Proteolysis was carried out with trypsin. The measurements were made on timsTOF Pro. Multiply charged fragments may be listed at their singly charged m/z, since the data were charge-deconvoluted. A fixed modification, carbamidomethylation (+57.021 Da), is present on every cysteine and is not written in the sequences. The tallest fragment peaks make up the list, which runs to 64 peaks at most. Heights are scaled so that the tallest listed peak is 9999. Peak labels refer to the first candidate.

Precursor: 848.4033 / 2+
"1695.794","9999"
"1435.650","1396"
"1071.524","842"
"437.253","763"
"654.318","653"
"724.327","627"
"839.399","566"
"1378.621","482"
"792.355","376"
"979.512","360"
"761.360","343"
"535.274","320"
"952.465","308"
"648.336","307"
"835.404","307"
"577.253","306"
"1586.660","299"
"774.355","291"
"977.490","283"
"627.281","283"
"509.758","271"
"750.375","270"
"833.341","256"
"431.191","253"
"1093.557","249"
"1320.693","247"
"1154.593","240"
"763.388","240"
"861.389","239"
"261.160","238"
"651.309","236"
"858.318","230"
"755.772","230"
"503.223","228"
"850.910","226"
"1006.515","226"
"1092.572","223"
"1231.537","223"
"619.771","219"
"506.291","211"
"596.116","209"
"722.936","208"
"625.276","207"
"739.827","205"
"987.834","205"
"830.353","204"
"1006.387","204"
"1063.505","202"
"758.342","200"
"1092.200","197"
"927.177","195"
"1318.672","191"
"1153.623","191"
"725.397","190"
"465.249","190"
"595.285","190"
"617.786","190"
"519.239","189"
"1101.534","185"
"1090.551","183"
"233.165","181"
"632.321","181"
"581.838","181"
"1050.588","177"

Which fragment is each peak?
577.253 = y5 | 724.327 = y6 | 861.389 = y7 | 431.191 = y7++ | 1071.524 = y9 | 1231.537 = y10 | 1378.621 = y11 | 1435.650 = y12 | 261.160 = b2 | 465.249 = b4 | 625.276 = b5 | 835.404 = b7 | 1101.534 = b9-H2O | 233.165 = a2 | 437.253 = a4 | 839.399 = parent-H2O++ | 1695.794 = parent

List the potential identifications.
LFGFCPLHFEGSER, 99%